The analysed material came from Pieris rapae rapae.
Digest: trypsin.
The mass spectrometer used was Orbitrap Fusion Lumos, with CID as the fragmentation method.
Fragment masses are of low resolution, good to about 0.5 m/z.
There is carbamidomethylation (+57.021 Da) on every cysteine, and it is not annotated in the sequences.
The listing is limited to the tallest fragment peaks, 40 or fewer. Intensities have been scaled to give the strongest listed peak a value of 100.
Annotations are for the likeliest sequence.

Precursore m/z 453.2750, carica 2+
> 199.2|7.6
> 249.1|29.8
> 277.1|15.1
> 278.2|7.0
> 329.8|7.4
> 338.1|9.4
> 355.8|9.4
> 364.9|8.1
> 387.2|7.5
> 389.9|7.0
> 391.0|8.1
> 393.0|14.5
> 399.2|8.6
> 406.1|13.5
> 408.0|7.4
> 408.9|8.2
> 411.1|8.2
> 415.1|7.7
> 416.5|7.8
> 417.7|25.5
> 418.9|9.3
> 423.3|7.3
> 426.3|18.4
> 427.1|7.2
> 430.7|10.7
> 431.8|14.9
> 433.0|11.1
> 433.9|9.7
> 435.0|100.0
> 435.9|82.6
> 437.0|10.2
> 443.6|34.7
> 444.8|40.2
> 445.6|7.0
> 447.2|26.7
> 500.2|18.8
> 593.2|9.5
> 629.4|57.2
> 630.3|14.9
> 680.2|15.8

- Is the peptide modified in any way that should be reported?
  None to report.

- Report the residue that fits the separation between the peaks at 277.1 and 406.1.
  The interval measures 129.0 and matches glutamate (E), residue mass 129.0.

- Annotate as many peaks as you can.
  249.1	a2
277.1	b2
387.2	y3
406.1	b3
500.2	y4
629.4	y5
630.3	y5 isotope

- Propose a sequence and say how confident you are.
  LYELIVR
Reliability: very likely, 90%

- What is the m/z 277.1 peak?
  The peak at m/z 277.1 is b2: the first 2 residues (LY), charge 1+.

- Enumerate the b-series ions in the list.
  b2 and b3.

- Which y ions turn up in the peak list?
  y3, y4 and y5.